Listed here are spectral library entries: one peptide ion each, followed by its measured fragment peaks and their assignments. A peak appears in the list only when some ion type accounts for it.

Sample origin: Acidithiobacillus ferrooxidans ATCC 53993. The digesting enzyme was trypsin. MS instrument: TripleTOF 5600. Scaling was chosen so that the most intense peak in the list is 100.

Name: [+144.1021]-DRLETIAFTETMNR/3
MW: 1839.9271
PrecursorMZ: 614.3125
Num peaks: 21
120.08 68 F immonium
175.12 54 y1
329.68 34 b4++
371.21 22 b5-H2O++
388.25 27 a2
399.21 38 b2-NH3
420.20 27 y3
512.28 35 b3-NH3
521.24 68 y4
630.36 38 a4
641.34 40 b4-NH3
650.29 70 y5
658.36 61 b4
731.41 45 a5
741.39 100 b5-H2O
751.33 99 y6
759.41 52 b5
844.50 31 a6
872.50 57 b6
898.40 45 y7
969.45 79 y8
Chance of being right: 0.99